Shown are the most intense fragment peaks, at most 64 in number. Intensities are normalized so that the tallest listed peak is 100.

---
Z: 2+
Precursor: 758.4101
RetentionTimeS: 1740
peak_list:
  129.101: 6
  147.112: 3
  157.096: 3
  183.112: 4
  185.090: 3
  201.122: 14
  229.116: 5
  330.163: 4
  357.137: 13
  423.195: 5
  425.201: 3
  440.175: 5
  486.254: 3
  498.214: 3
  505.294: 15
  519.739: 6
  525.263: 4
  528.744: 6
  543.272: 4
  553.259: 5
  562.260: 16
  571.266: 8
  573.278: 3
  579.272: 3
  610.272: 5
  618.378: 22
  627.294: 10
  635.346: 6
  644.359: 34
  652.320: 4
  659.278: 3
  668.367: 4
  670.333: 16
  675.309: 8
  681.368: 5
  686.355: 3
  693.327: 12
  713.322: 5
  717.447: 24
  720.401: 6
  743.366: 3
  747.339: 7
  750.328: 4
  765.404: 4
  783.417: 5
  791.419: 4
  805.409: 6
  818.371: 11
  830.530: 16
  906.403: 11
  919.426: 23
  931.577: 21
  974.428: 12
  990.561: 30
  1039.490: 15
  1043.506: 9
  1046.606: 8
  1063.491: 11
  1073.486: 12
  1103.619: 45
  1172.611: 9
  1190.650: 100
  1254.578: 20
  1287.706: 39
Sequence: EVPSGDTLVISATVK (very strong, 99%)
Chemical formula: C66H114N16O24; Calculated monoisotopic mass: 1514.8192 Da; Error: -8.9 ppm; Intensity explained: 53%; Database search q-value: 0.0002; Order taken from the database: E1-V2, S11-V14
Fragment ions: 1190.650 = y12; 1103.619 = y11; 1287.706 = y13; 644.359 = y13 2+; 717.447 = y7; 618.378 = y6; 931.577 = y9; 830.530 = y8; 505.294 = y5; 201.122 = a2; 357.137 = int(PSGD); 571.266 = int(PSGDTL); 1046.606 = y10; 635.346 = y13-H2O 2+; 129.101 = y1-H2O; 229.116 = b2; 330.163 = int(DTL); 147.112 = y1; 185.090 = int(PS); 157.096 = int(PS-CO)

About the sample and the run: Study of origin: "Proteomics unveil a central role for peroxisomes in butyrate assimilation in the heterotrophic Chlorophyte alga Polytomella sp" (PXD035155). Species: Polytomella sp. SAG 198.80. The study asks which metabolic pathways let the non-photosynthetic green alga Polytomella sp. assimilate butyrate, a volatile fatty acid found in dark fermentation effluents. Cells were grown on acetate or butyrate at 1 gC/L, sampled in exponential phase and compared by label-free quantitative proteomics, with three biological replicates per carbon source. Conditions of this sample: strain: SAG 198.80; material: cells; medium: HAP medium with acetate (1 gC/L); time: exponential growth phase. The protease used was trypsin. Note that the instrument was Q Exactive HF.